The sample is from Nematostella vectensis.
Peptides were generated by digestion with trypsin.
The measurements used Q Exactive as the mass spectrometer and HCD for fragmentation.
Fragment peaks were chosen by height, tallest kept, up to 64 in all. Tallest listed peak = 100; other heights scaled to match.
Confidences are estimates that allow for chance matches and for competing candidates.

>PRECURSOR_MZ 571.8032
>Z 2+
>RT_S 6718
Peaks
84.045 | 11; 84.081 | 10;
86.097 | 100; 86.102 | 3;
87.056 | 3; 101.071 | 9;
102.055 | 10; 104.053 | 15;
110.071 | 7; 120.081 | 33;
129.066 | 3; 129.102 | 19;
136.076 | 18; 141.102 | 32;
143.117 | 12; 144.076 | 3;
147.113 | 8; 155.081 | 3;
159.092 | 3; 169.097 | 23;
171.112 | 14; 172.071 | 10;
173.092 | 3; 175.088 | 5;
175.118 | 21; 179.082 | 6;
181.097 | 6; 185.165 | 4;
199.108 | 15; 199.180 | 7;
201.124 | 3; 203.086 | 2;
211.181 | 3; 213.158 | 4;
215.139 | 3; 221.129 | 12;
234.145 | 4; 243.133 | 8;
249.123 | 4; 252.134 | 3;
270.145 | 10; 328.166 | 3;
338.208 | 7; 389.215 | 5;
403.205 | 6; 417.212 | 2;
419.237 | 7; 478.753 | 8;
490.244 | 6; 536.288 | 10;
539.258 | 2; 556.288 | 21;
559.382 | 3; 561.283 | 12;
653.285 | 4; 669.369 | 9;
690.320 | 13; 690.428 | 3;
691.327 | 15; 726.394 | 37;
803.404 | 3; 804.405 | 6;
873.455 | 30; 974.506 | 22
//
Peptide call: APTFGIFSFR
How sure: secure, 99%
Calculated mass: 1141.5920 Da
Mass error: -0.2 ppm
Intensity explained: 62%
Bond coverage: 7 of 9
Protein match: Sushi/von Willebrand factor type A/EGF/pentraxin domain-containing 1 (NEMVEDRAFT_v1g199450, A7RMV0)
Taxon: Nematostella vectensis
Fragment matches:
86.097: immonium L/I
120.081: immonium F
141.102: a2
143.117: int. GI-CO
169.097: b2
171.112: int. GI
175.118: y1
181.097: int. PT-H2O
199.108: int. PT
221.129: int. TF-CO
249.123: int. TF
252.134: b3-H2O
270.145: b3
389.215: a4
417.212: b4
478.753: y8-H2O++
536.288: y9++
539.258: y4-NH3
556.288: y4
669.369: y5
726.394: y6
803.404: b8-H2O
873.455: y7
974.506: y8